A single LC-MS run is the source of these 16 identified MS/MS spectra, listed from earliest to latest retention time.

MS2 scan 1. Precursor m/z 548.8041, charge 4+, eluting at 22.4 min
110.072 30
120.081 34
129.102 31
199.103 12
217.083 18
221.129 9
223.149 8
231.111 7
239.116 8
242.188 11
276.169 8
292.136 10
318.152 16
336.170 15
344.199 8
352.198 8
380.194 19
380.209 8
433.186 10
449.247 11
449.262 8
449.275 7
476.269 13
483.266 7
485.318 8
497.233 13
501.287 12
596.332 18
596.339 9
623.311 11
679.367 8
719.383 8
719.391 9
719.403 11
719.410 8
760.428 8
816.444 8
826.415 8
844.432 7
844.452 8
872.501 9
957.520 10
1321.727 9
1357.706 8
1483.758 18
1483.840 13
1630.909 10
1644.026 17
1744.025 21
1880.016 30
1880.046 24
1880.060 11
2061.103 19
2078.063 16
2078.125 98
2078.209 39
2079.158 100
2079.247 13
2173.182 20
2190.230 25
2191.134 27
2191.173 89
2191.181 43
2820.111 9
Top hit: IPTHLFTFIQFKKDLKES (prob. 90%)
Modified residues: none
Precursor mass error: -7.7 ppm
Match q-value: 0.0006
Protein match: RNA-binding protein RO60 (RO60, P10155)
Protein's organism: Homo sapiens
Order taken from the database: P2-H4, T7-F8, I9-K12, K13-D14, L15-S18
Fragment assignments: immonium H at 110.072, immonium F at 120.081, y2-H2O at 217.083, PTH internal at 336.170, THL internal at 352.198, b4 at 449.247, PTHL internal at 449.262, y4 at 476.269, KKDL internal at 485.318, PTHLF internal at 596.332, y6 at 719.391, y14++ at 872.501, b8 at 957.520, y12 at 1483.840, y13 at 1630.909, y14 at 1744.025, y17-H2O at 2061.103, y17 at 2079.158

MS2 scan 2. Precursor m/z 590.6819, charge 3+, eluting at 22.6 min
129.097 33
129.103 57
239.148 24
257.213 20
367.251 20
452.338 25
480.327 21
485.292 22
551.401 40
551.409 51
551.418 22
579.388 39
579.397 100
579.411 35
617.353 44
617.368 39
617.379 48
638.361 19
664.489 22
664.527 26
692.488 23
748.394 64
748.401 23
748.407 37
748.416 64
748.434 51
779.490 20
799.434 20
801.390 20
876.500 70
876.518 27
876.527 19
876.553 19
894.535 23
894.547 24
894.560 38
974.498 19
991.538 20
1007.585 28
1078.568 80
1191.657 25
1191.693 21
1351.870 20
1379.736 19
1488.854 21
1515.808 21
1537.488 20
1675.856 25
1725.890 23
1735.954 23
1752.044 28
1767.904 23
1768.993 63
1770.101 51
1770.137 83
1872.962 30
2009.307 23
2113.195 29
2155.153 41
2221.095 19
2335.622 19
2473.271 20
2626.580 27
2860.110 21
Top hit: RPIIVISDKMLRSLE (prob. 99%)
Modified residues: none
Precursor mass error: +0.3 ppm
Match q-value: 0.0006
Protein match: Tumor necrosis factor alpha-induced protein 3 (TNFAIP3, P21580)
Protein's organism: Homo sapiens
Order taken from the database: R1-I3, L11-E15
Fragment assignments: b3 at 367.251, a4 at 452.338, b4 at 480.327, a5 at 551.409, b5 at 579.397, y5 at 617.368, a6 at 664.489, b6 at 692.488, y6 at 748.401, b7 at 779.490, y7 at 876.500, b8-H2O at 876.527, b8 at 894.535, y8-NH3 at 974.498, y8 at 991.538, y9 at 1078.568, y10 at 1191.657

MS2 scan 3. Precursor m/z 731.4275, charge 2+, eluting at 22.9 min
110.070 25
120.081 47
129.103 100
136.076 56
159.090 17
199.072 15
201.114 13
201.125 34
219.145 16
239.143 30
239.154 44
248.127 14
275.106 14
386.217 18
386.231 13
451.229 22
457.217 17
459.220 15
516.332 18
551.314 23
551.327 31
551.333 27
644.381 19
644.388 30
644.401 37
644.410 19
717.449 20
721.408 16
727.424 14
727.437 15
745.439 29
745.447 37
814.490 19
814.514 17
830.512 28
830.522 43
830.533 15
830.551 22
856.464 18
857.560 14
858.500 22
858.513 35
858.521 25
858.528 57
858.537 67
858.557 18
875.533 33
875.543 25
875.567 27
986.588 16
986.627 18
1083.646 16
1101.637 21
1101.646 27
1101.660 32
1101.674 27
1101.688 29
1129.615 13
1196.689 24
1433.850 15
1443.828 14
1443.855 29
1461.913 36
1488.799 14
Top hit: VRFLQTIKDIASA (prob. 99%)
Modified residues: none
Precursor mass error: +3.6 ppm
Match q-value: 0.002
Protein match: Programmed cell death protein 10 (PDCD10, Q9BUL8)
Protein's organism: Homo sapiens
Order taken from the database: V1-L4, A11-A13
Fragment assignments: immonium F at 120.081, b2-NH3 at 239.154, y3 at 248.127, b3-NH3 at 386.217, b4 at 516.332, b9++ at 551.327, b5 at 644.388, a6 at 717.449, b6-H2O at 727.424, b6 at 745.439, a7 at 830.533, b7 at 858.521, b8 at 986.627, b9-H2O at 1083.646, b9 at 1101.646

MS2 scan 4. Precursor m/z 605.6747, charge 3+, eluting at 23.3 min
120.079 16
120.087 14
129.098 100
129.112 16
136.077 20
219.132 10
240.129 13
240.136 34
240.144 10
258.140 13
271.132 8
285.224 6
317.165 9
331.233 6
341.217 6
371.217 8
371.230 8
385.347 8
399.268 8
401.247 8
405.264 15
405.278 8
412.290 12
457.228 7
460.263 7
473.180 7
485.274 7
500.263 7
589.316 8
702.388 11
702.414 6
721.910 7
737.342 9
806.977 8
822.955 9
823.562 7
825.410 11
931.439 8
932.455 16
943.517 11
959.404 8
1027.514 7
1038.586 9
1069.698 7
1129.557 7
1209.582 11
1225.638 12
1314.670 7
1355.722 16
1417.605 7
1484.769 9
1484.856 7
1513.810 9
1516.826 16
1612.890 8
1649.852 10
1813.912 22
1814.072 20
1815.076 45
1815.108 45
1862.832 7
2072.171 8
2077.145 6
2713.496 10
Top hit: VAKLEKTIDDLEEKLA (prob. 99%)
Modified residues: none
Precursor mass error: -0.8 ppm
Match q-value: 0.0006
Protein match: Tropomyosin alpha-4 chain (TPM4, P67936)
Protein's organism: Homo sapiens
Order taken from the database: V1-A2, E5-I8, L15-A16
Fragment assignments: y3 at 331.233, b4 at 412.290, y4 at 460.263, y5 at 589.316, y12++ at 702.388, y6 at 702.414, y14++ at 822.955, y8 at 932.455, y9-H2O at 1027.514, y10-NH3 at 1129.557, b12 at 1355.722, b13 at 1484.769, y13 at 1516.826, b14 at 1612.890

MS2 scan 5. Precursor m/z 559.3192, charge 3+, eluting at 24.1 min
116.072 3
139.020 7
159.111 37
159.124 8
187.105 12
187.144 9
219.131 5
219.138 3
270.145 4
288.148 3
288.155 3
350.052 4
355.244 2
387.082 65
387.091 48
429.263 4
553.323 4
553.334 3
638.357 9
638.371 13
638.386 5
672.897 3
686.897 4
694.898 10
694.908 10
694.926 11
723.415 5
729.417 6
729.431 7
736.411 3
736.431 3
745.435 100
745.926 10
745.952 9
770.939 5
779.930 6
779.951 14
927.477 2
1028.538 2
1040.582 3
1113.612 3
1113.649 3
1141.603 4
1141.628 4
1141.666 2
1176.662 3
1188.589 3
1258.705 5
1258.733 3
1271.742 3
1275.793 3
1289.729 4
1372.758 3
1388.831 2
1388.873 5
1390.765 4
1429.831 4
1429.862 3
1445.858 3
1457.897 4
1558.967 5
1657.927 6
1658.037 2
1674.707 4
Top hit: SVTLSTCRGIRGLITV (prob. 90%)
Modified residues: none
Precursor mass error: -5.5 ppm
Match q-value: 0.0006
Protein match: Disintegrin and metalloproteinase domain-containing protein 19 (ADAM19, Q9H013)
Protein's organism: Homo sapiens
Order taken from the database: S1-V2, S5-L13
Fragment assignments: a2 at 159.111, b2 at 187.105, y2 at 219.131, b3-H2O at 270.145, b3 at 288.155, p-H2O+++ at 553.323, y12++ at 638.357, b13++ at 672.897, y13++ at 694.908, b14++ at 729.417, y14-H2O++ at 736.431, y14++ at 745.435, y14++ M+1 at 745.926, b15-H2O++ at 770.939, b15++ at 779.930, y12-NH3 at 1258.705, y13 at 1388.831

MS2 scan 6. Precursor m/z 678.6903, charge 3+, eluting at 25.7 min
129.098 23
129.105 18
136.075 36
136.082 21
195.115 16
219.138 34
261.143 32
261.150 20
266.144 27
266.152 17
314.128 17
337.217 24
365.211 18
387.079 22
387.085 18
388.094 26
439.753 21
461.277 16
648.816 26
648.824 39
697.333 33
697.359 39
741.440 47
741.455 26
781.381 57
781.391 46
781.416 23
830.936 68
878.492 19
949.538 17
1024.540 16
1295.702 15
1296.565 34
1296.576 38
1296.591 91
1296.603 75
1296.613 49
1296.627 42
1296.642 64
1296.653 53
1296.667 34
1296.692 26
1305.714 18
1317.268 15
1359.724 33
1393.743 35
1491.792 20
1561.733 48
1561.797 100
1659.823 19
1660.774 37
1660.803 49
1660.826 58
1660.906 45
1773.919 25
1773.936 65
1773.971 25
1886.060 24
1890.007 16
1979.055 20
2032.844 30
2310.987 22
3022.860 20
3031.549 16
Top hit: RIIFPNHACEDPPAVLLE (prob. 90%)
Modified residues: none
Precursor mass error: +4.2 ppm
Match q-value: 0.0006
Protein match: Low-density lipoprotein receptor-related protein 10 (LRP10, Q7Z4F1)
Protein's organism: Homo sapiens
Order taken from the database: R1-N6, C9-D11, P13-A14, L17-E18
Fragment assignments: y2 at 261.143, PPA internal at 266.152, b7++ at 439.753, b11++ at 648.816, b12++ at 697.333, b6 at 741.440, b14++ at 781.381, b15++ at 830.936, b7 at 878.492, b8 at 949.538, b11 at 1296.613, b14 at 1561.733, b15 at 1660.826, b16 at 1773.919

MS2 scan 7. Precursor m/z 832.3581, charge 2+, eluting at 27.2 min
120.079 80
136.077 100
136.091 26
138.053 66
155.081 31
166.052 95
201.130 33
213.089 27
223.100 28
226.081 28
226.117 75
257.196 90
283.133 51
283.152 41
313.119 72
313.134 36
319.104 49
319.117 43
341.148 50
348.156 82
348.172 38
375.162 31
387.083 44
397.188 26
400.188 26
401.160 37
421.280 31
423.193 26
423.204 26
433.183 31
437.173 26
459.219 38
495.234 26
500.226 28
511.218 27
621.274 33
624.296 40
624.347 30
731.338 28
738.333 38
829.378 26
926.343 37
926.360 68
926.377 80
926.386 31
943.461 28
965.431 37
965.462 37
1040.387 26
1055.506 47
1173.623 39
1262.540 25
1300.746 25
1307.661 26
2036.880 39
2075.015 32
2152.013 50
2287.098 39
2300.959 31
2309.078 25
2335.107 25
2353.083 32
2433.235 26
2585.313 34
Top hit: AEFYLNPDQSGEFM(+15.99) (prob. 90%)
Modified residues: oxidation on M14
Precursor mass error: +8.7 ppm
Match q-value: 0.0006
Protein match: HLA class II histocompatibility antigen, DR alpha chain (HLA-DRA, P01903)
Protein's organism: Homo sapiens
Order taken from the database: A1-F3, P7-E12
Fragment assignments: immonium F at 120.079, immonium Y at 136.077, y1 at 166.052, y2 at 313.119, PDQ internal at 341.148, b3 at 348.156, b4 at 511.218, b5 at 624.296, b6 at 738.333, y8 at 926.360, y9 at 1040.387

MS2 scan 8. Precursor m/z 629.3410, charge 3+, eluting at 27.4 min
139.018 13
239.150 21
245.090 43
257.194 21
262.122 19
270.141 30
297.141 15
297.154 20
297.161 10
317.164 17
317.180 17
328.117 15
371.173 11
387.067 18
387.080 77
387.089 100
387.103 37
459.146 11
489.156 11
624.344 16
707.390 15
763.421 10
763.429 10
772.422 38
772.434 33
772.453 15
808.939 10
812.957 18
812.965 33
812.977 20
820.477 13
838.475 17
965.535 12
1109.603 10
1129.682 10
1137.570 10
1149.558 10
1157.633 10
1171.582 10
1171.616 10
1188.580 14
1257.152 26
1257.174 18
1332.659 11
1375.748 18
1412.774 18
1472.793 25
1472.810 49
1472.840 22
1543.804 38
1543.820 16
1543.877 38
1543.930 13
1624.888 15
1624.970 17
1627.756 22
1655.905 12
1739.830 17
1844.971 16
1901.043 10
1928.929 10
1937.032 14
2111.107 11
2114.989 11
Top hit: IPREQLTMSDKLLVWG (prob. 90%)
Modified residues: none
Precursor mass error: -6.3 ppm
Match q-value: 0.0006
Protein match: Interleukin-27 receptor subunit alpha (IL27RA, Q6UWB1)
Protein's organism: Homo sapiens
Order taken from the database: I1-Q5, M8-D10, K11-L12, W15-G16
Fragment assignments: y2 at 262.122, b5 at 624.344, b13++ at 763.421, b14++ at 812.957, b7-H2O at 820.477, b7 at 838.475, y10 at 1149.558, b10 at 1171.582, b12 at 1412.774, b14 at 1624.888

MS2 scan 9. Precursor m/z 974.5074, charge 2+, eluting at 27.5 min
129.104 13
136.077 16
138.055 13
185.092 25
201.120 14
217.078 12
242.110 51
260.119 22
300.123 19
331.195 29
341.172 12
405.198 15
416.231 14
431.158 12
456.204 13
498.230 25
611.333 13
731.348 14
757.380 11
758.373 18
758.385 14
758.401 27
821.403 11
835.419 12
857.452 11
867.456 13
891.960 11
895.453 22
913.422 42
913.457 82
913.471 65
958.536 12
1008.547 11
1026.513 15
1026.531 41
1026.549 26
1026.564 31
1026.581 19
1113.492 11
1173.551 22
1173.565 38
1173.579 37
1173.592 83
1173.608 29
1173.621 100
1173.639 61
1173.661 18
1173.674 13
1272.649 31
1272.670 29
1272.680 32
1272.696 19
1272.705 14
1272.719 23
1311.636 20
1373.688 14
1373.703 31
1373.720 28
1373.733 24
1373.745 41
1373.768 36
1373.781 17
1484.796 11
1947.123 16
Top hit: TTGVSETVFLPREDHLF (prob. 99%)
Modified residues: none
Precursor mass error: +13.6 ppm
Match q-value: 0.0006
Protein match: HLA class II histocompatibility antigen, DR alpha chain (HLA-DRA, P01903)
Protein's organism: Homo sapiens
Order taken from the database: T1-G3, V4-E6, P11-D14
Fragment assignments: b2-H2O at 185.092, b3-H2O at 242.110, b3 at 260.119, y3 at 416.231, PRED internal at 498.230, b8-H2O at 757.380, b14-NH3++ at 758.373, b15++ at 835.419, b16++ at 891.960, y7-H2O at 895.453, y7 at 913.457, y8-H2O at 1008.547, y8 at 1026.531, y9 at 1173.608, y10 at 1272.670, y11 at 1373.720

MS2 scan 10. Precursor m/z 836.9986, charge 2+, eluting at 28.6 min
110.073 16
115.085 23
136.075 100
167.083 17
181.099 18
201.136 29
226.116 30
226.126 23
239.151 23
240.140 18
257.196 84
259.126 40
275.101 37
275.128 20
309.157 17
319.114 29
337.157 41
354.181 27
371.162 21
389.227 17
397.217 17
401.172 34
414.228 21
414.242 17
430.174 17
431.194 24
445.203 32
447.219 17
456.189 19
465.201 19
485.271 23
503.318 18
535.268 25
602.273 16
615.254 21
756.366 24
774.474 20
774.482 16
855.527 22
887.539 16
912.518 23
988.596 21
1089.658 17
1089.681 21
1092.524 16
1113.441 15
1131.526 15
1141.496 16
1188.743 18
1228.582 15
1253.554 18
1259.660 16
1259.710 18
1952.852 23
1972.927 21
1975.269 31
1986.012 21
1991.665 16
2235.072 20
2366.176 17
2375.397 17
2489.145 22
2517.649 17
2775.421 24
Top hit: GVKEAVTTLIASGVSIK (prob. 90%)
Modified residues: none
Precursor mass error: +3.3 ppm
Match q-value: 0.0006
Protein match: Calcium-transporting ATPase type 2C member 1 (ATP2C1, P98194)
Protein's organism: Homo sapiens
Order taken from the database: G1-E4, I10-S12, G13-K17
Fragment assignments: a3 at 257.196, b4-NH3 at 397.217, b4 at 414.228, b5 at 485.271, y5 at 503.318, y8 at 774.474, y9 at 887.539, y10 at 988.596, y11 at 1089.658, y12 at 1188.743, y13 at 1259.710

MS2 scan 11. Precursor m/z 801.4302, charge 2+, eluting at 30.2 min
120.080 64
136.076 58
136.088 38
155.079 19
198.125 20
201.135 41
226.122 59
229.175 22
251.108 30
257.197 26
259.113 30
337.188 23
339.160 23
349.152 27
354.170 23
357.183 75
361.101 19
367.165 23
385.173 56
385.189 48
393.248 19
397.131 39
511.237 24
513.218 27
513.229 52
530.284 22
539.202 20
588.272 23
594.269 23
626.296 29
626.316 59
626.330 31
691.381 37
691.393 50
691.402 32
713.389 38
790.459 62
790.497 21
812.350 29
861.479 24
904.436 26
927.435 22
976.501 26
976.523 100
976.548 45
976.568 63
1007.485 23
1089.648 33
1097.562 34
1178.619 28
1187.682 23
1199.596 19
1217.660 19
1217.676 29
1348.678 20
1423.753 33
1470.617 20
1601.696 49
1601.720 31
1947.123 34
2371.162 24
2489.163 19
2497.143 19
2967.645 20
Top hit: (-17.03)-QSSVQLWVSFGRKP (prob. 90%)
Modified residues: cyclisation to pyroglutamate on the N-terminus
Precursor mass error: +6.0 ppm
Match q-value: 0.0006
Protein match: Sortilin-related receptor (SORL1, Q92673)
Protein's organism: Homo sapiens
Order taken from the database: Q1-V4, S9-P14
Fragment assignments: immonium F at 120.080, a4 at 357.183, b4-H2O at 367.165, b4 at 385.173, b5 at 513.229, b6 at 626.316, y6 at 691.393, y7 at 790.459, y8 at 976.548, y9 at 1089.648, y10 at 1217.676

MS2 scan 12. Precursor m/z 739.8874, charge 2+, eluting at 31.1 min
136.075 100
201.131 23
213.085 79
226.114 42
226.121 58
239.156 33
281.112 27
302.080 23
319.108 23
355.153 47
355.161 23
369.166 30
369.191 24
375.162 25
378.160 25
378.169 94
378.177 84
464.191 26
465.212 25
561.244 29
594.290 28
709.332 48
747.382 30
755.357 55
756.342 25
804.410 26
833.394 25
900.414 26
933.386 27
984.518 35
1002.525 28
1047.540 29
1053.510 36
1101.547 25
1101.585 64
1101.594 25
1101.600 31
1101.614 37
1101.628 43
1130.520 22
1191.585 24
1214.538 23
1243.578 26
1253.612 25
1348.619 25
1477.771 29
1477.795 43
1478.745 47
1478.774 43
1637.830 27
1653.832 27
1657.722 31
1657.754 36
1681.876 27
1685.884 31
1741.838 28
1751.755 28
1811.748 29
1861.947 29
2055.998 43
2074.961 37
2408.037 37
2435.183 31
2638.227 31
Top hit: PQETAKLFSVPDF (prob. 90%)
Modified residues: none
Precursor mass error: +10.1 ppm
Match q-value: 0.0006
Protein match: Major vault protein (MVP, Q14764)
Protein's organism: Homo sapiens
Order taken from the database: P1-Q2, T4-S9, D12-F13
Fragment assignments: b2 at 226.121, y2 at 281.112, b3 at 355.161, y3 at 378.169, b9-H2O at 984.518, b9 at 1002.525, b10 at 1101.594, y11 at 1253.612, p at 1478.745

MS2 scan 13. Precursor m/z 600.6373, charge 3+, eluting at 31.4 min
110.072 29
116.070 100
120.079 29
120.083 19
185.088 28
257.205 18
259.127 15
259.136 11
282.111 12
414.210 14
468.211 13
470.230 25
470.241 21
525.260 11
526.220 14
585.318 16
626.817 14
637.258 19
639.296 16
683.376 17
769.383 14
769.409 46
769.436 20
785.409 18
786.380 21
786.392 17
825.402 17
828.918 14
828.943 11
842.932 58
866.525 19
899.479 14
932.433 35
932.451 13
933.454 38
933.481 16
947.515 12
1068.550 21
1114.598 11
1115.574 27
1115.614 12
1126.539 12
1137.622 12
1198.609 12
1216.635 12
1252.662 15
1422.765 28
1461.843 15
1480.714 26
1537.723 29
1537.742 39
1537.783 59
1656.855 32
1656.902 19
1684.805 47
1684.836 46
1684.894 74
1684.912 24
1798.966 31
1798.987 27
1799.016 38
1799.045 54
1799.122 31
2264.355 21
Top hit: DPSGLSKTIICHVEGFP (prob. 99%)
Modified residues: none
Precursor mass error: -1.3 ppm
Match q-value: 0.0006
Protein match: CD166 antigen (ALCAM, Q13740)
Protein's organism: Homo sapiens
Order taken from the database: P2-L5, S6-T8, I10-C11, V13-E14
Fragment assignments: immonium H at 110.072, y1 at 116.070, immonium F at 120.079, a2 at 185.088, b3-H2O at 282.111, b5 at 470.230, b12++ at 626.817, b15++ at 769.383, y15-H2O++ at 785.409, b8 at 786.392, b16++ at 842.932, b9 at 899.479, b11 at 1115.574, b12 at 1252.662, b14 at 1480.714, b15 at 1537.783, a16 at 1656.855, b16 at 1684.836, y16 at 1684.894

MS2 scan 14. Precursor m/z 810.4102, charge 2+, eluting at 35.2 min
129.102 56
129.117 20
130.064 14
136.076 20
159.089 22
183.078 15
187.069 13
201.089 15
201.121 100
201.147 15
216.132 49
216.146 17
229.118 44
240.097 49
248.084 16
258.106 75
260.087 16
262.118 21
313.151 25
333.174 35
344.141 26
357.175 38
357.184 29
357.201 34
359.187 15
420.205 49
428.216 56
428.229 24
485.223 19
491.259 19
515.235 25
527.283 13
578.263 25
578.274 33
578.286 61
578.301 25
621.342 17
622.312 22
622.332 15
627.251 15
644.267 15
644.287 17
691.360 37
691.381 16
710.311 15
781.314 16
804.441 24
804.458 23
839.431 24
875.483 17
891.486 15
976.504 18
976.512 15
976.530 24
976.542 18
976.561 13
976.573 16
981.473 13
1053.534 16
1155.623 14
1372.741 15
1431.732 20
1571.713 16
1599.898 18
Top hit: DLDNWTALISASKEG (prob. 99%)
Modified residues: none
Precursor mass error: +13.6 ppm
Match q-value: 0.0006
Protein match: Kinase D-interacting substrate of 220 kDa (KIDINS220, Q9ULH0)
Protein's organism: Homo sapiens
Order taken from the database: D1-L2, N4-W5, S10-A11, K13-G15
Fragment assignments: immonium W at 159.089, y2-H2O at 187.069, a2 at 201.121, b2 at 229.118, y3 at 333.174, b3 at 344.141, ISAS internal at 359.187, y4 at 420.205, y6 at 578.274, b5-NH3 at 627.251, b5 at 644.267, y7 at 691.360, y8 at 804.441, y9 at 875.483, y10 at 976.530

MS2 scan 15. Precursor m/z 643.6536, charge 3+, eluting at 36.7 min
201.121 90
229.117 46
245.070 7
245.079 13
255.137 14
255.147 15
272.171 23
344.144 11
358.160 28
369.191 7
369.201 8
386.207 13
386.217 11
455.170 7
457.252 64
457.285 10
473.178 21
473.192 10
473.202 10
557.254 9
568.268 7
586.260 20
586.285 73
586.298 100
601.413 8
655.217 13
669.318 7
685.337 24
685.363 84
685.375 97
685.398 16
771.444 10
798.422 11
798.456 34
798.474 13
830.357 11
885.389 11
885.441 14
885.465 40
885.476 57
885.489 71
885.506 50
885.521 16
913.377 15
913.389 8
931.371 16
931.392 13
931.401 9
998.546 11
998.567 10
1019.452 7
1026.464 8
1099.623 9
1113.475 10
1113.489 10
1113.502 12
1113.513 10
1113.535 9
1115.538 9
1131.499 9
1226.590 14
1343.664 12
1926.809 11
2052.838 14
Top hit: DLEDLDETISIVEANPR (prob. 99%)
Modified residues: none
Precursor mass error: +0.8 ppm
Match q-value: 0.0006
Protein match: Syntaxin-6 (STX6, O43752)
Protein's organism: Homo sapiens
Order taken from the database: D1-L2, D6-E7, P16-R17
Fragment assignments: a2 at 201.121, b2 at 229.117, ED internal at 245.079, y2-NH3 at 255.147, y2 at 272.171, DLD internal at 344.144, b3 at 358.160, y3-NH3 at 369.191, y3 at 386.217, b4-H2O at 455.170, y4 at 457.252, b4 at 473.192, b5-H2O at 568.268, b5 at 586.260, y5 at 586.298, y6 at 685.363, y7 at 798.456, b7 at 830.357, y8 at 885.476, b8-H2O at 913.377, b8 at 931.392, y9 at 998.567, b9-H2O at 1026.464, y10 at 1099.623, b10-H2O at 1113.489, b10 at 1131.499, b11-H2O at 1226.590, b12 at 1343.664

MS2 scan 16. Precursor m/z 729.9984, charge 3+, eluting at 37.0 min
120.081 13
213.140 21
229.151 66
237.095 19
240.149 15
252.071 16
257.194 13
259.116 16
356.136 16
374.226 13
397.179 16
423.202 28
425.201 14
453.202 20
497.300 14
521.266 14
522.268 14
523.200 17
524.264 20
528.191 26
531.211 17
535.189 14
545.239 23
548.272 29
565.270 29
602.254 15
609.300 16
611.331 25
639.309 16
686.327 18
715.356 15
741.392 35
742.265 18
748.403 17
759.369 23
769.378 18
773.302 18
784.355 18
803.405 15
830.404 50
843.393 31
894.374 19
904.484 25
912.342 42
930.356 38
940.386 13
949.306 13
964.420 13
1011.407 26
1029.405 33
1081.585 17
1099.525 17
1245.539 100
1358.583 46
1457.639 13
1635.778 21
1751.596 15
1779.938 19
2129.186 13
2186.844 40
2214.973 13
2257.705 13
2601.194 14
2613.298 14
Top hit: APPEEDCTSVTDLPNAFDGPI (prob. 90%)
Modified residues: none
Precursor mass error: +2.6 ppm
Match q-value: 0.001
Protein match: CD44 antigen (CD44, P16070)
Protein's organism: Homo sapiens
Order taken from the database: A1-C7, T8-S9, T11-D12, P14-A16, F17-G19, P20-I21
Fragment assignments: immonium F at 120.081, y2 at 229.151, PPEE internal at 453.202, PNAFD internal at 545.239, y5 at 548.272, PNAFDG internal at 602.254, y7-H2O at 715.356, b7 at 742.265, y8 at 830.404, b9-H2O at 912.342, b9 at 930.356, b10-H2O at 1011.407, b10 at 1029.405, b12 at 1245.539, b13 at 1358.583

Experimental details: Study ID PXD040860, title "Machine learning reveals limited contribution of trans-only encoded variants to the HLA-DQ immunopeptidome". The sample comes from Homo sapiens. The sample: run type: fraction series; strain: IHW09060; material: HLA-homozygous B lymphoblastoid cells; medium: RPMI with 15% fetal bovine serum and sodium pyruvate; extract: HLA-DQ-bound peptides (SPVL3 antibody affinity eluate); fraction: RP-HPLC fraction 24. The samples were not digested with a protease. Instrument for these spectra: TripleTOF 5600.